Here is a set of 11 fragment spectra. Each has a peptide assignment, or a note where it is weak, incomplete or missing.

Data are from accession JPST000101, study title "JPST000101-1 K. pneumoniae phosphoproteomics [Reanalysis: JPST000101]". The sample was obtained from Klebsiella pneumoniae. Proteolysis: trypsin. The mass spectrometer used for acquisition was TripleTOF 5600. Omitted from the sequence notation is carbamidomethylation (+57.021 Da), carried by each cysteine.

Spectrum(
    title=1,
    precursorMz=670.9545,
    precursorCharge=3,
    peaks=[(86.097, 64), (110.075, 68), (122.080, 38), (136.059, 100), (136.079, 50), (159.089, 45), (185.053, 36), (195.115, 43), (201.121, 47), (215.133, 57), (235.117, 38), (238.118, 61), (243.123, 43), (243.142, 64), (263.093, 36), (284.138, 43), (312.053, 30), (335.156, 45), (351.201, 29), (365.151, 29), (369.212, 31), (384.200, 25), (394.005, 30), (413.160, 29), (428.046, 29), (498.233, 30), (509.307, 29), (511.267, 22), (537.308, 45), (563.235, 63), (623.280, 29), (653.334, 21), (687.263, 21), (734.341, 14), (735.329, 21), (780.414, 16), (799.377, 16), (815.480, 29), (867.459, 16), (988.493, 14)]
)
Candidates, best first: not identified

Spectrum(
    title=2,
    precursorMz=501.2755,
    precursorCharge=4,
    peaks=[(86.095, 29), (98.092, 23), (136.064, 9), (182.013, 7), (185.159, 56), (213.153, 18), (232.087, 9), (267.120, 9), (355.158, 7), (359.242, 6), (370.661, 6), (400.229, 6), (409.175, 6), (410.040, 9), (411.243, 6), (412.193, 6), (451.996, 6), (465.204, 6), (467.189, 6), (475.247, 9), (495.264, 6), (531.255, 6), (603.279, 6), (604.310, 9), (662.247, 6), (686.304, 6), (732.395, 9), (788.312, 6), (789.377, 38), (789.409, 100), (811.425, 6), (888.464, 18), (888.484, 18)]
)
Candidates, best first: no peptide assigned

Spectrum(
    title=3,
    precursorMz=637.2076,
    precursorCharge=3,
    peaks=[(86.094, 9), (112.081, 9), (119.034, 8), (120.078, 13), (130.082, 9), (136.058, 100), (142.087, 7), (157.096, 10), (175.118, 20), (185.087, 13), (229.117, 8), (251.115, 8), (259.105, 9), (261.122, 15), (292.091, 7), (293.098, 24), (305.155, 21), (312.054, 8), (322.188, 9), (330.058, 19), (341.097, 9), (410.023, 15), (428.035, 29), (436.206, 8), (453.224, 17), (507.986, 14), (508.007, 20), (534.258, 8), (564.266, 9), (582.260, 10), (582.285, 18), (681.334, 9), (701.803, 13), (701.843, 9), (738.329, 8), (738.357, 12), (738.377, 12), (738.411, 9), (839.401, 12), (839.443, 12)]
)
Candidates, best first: unknown

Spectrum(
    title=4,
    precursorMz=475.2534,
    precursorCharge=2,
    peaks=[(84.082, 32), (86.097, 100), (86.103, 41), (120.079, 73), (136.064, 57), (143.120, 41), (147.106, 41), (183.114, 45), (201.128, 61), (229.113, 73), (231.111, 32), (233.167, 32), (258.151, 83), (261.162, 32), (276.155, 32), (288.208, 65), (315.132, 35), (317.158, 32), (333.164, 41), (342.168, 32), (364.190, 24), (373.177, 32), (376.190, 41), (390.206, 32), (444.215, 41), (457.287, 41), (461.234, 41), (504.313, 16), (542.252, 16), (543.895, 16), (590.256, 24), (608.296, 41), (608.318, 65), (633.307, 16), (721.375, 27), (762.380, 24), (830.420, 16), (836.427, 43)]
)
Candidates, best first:
  LDLFANEK (0.95)
Mods: none | Formula: C43H68N10O14 | Calculated monoisotopic mass: 948.4916 Da
Fragment assignments: 276.155 [y2] | 390.206 [y3] | 461.234 [y4] | 608.296 [y5] | 721.375 [y6] | 836.427 [y7] | 373.177 [y3-NH3] | 444.215 [y4-NH3] | 315.132 [ANE internal] | 84.082 [imm(K-NH3)] | 86.097 [imm(L/I)] | 120.079 [imm(F)]

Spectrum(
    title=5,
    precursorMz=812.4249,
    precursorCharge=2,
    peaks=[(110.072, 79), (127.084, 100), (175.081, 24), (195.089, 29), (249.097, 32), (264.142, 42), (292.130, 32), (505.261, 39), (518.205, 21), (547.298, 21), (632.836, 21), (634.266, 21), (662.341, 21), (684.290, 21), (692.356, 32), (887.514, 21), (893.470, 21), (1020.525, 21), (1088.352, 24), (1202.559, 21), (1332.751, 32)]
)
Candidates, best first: unidentified

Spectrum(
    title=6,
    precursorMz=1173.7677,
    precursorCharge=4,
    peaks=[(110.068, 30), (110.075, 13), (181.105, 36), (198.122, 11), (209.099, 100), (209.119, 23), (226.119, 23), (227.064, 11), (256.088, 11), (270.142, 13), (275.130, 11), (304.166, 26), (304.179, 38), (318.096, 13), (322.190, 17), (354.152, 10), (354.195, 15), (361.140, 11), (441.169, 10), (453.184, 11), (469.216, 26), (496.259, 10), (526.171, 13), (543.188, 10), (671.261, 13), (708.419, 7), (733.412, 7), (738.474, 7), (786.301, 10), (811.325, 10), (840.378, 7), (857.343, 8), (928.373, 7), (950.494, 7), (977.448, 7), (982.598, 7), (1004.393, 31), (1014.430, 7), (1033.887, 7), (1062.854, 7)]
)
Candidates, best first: no peptide assigned

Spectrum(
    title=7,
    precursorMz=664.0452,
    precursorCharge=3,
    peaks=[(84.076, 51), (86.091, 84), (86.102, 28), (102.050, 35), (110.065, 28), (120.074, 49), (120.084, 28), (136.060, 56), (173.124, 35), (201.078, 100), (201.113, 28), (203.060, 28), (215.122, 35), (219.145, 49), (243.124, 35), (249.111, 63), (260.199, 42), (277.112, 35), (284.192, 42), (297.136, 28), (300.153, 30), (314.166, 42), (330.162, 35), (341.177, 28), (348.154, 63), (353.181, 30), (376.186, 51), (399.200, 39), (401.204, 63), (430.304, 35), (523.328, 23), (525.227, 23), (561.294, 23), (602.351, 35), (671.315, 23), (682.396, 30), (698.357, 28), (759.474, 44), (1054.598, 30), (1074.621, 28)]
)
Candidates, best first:
  VFEALLVGSDSLTDLAVLK (0.70)
Fragment assignments: 260.199 [y2] | 430.304 [y4] | 759.474 [y7] | 1074.621 [y10] | 376.186 [b3] | 219.145 [a2] | 120.084 [imm(F)]

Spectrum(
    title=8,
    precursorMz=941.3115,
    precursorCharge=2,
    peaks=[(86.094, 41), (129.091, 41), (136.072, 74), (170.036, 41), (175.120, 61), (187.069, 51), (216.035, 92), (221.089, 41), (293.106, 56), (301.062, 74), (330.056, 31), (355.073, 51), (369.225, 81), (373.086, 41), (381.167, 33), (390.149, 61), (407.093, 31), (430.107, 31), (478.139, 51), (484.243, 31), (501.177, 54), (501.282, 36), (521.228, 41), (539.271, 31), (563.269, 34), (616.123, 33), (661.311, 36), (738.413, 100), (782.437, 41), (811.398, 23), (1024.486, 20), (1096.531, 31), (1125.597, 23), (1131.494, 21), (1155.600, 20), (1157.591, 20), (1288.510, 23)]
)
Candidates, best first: no confident match

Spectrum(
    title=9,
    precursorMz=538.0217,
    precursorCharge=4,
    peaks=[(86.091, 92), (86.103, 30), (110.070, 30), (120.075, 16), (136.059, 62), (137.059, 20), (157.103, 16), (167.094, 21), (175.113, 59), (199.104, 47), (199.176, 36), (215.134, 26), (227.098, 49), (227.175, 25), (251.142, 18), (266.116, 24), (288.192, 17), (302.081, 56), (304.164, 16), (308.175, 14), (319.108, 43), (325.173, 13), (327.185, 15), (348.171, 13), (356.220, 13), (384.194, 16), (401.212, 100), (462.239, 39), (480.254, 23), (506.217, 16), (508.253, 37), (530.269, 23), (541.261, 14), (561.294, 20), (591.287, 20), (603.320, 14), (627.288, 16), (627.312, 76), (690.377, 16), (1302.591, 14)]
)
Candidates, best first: no confident match

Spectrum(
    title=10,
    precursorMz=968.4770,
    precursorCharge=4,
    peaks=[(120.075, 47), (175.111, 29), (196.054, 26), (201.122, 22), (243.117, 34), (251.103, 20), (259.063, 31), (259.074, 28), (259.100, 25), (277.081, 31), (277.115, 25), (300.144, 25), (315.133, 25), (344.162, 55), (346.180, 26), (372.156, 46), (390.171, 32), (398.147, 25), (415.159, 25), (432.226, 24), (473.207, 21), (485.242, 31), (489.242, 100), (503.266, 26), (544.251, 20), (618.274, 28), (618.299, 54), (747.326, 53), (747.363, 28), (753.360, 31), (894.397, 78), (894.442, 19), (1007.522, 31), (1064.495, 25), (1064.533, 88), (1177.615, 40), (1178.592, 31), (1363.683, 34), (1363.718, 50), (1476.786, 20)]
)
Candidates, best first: no peptide assigned

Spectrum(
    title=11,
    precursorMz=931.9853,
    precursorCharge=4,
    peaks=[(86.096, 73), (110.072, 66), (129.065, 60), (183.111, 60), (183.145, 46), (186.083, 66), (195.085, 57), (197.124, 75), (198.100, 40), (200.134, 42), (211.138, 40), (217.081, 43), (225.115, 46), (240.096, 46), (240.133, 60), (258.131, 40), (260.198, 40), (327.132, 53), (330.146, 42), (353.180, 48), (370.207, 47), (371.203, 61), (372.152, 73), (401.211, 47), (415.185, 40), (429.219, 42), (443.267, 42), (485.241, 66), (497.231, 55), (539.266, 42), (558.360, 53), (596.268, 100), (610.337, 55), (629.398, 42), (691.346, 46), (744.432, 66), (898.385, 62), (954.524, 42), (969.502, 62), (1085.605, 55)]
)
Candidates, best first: no reliable match